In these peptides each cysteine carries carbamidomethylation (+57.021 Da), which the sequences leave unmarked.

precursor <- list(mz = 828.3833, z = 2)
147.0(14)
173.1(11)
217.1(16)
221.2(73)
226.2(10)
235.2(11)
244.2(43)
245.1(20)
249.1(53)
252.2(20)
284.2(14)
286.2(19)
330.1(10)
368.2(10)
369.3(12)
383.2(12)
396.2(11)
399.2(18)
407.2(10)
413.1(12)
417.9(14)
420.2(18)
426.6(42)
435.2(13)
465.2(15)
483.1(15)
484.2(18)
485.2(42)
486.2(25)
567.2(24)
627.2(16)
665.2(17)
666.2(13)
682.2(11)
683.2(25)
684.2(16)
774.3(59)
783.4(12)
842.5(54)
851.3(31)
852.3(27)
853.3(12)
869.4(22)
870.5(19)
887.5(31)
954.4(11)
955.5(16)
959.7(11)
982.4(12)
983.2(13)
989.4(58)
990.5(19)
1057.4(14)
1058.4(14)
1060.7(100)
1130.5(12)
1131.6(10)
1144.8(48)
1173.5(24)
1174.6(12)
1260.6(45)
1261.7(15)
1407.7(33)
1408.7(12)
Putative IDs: {"TFFSLAFCDFCLK": "99%"}
Modified residues: only the fixed ones; Chemical formula: C78H110N16O20S2; Calculated mass: 1654.7524 Da; Precursor mass error: -0.2 ppm; Matched intensity: 42%; Source protein: Serine/threonine-protein kinase A-Raf (ARAF, P10398); Residues: 105-117; Taxon: Homo sapiens; Precursor neutral mass: 1654.752 Da
Ions assigned:
- 147.0: y1
- 221.2: a2
- 249.1: b2
- 368.2: a3
- 396.2: b3
- 420.2: y3
- 465.2: b4-H2O
- 483.1: b4
- 567.2: y4
- 682.2: y5
- 842.5: y6
- 989.4: y7
- 990.5: y7 M+1
- 1060.7: y8
- 1173.5: y9
- 1174.6: y9 M+1
- 1260.6: y10
- 1261.7: y10 M+1
- 1407.7: y11
- 1408.7: y11 M+1

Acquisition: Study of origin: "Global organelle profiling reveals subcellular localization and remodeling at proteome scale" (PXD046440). The study's record names Homo sapiens and Human coronavirus OC43. Digestion: trypsin. The instrument in this experiment was Orbitrap Fusion Lumos; ions were fragmented by HCD. Fragment masses are of low resolution, good to about 0.5 m/z.